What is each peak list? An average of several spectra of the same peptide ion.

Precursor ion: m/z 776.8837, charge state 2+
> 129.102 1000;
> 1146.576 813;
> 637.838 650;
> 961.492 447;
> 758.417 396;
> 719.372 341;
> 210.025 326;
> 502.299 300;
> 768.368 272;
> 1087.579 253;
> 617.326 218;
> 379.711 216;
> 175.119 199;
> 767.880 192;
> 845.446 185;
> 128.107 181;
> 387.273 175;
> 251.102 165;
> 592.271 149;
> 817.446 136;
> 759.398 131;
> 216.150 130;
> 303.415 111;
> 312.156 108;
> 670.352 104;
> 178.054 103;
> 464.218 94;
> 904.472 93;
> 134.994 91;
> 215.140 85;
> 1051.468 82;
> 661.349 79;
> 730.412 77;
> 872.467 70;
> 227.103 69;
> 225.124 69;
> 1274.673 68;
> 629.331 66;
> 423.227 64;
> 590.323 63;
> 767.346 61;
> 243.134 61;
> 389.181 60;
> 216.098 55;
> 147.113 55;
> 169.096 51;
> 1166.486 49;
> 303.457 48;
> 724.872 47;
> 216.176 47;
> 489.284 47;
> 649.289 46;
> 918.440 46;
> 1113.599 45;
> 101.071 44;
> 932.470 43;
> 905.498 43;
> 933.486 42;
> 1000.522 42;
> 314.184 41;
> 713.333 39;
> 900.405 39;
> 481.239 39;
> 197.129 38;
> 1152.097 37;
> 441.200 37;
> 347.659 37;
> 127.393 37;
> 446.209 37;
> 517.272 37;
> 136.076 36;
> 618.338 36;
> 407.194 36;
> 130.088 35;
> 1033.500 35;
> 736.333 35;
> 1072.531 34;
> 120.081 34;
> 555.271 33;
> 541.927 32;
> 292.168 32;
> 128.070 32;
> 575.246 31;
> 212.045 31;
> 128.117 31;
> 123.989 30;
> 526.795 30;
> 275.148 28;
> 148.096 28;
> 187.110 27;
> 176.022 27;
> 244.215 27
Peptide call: DYKGQGSSLN[+0.9840]DLVR
How sure: 99%
Molecular formula: C65H105N19O25 | Bonds covered: 12 of 13
Peak labels:
imm Q	101.07
imm Y	136.08
y(1)	175.12
a(2)	251.10
int(YK)	292.17
int(KGQ)	314.18
y(3)	387.27
b(3)-18	389.18
b(3)	407.19
b(4)-18	446.21
b(4)	464.22
y(4)	502.30
b(5)-17	575.25
b(5)	592.27
y(5)	617.33
y(5) 13C	618.34
y(12)-17^2+	629.33
y(12)^2+	637.84
b(6)	649.29
y(13)^2+	719.37
y(6)	730.41
b(7)	736.33
parent-18^2+	767.88
parent-17^2+	768.37
y(7)	817.45
y(8)	904.47
b(9)-18	918.44
y(9)	961.49
b(10)	1051.47
y(10)-17	1072.53
y(11)	1146.58
b(11)	1166.49
y(12)	1274.67

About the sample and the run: Sample: Escherichia coli. Fragmentation method: HCD.